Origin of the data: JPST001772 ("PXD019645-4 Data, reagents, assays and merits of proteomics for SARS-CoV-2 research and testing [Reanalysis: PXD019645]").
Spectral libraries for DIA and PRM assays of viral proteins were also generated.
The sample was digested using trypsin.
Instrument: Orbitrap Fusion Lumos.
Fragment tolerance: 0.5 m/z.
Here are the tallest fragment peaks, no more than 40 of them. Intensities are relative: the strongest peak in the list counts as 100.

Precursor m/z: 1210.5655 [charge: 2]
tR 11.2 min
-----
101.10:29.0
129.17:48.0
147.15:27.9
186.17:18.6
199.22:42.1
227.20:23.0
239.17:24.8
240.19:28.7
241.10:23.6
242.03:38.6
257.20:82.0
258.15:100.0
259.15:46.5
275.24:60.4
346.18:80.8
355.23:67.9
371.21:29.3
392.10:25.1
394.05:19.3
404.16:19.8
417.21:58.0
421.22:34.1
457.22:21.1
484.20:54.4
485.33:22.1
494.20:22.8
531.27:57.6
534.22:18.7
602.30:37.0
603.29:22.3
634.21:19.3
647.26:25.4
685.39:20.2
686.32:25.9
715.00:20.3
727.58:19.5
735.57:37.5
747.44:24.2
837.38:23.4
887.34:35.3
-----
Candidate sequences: {"ILQEYVEHQVDDAM[Oxidation]MANAAQK": "tentative, 60%", "ILQEYVEHQVDDAMM[Oxidation]ANAAQK": "tentative, 40%"}
The peaks do not settle the modification site.
Neutral mass: 2419.116 Da
Fragment ions (first sequence):
129.17: y1-H2O
147.15: y1
199.22: a2
227.20: b2
257.20: y2-H2O
258.15: y2-NH3
275.24: y2
346.18: y3
355.23: b3
417.21: y4
484.20: b4
485.33: b4 isotope
531.27: y5
534.22: y10++
602.30: y6
647.26: b5
735.57: b12++
887.34: y16++